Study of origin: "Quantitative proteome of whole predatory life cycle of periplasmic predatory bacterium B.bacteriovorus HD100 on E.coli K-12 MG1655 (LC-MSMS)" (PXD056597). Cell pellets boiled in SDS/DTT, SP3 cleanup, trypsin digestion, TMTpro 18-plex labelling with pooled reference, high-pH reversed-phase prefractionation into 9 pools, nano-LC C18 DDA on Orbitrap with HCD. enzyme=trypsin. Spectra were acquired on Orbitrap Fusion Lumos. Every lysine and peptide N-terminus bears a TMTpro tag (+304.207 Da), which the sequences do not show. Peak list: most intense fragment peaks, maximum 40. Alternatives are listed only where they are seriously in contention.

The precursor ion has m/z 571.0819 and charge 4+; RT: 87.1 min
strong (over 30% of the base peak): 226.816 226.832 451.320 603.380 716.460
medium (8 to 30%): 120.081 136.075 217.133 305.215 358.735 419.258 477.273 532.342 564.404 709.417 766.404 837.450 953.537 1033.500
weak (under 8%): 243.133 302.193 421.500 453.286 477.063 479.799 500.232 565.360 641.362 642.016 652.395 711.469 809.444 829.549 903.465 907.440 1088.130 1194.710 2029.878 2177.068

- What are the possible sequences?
  NIALIEAADLPFGSNK - firm, 99%

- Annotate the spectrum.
  120.081 (imm. F), 243.133 (int(IE)), 305.215 (whole tag), 419.258 (b1), 451.320 (y1), 477.273 (y6++), 532.342 (b2), 565.360 (y2), 603.380 (b3), 652.395 (y3), 709.417 (y4), 716.460 (b4), 829.549 (b5), 953.537 (y6)

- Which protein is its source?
  FAD dependent oxidoreductase domain-containing protein (Bd3778, Q6MGY8), residues 29 to 44.

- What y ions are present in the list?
  y1, y2, y3, y4 and y6.

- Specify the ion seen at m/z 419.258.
  It is b1 at m/z 419.258: the first residue (N), charge 1+.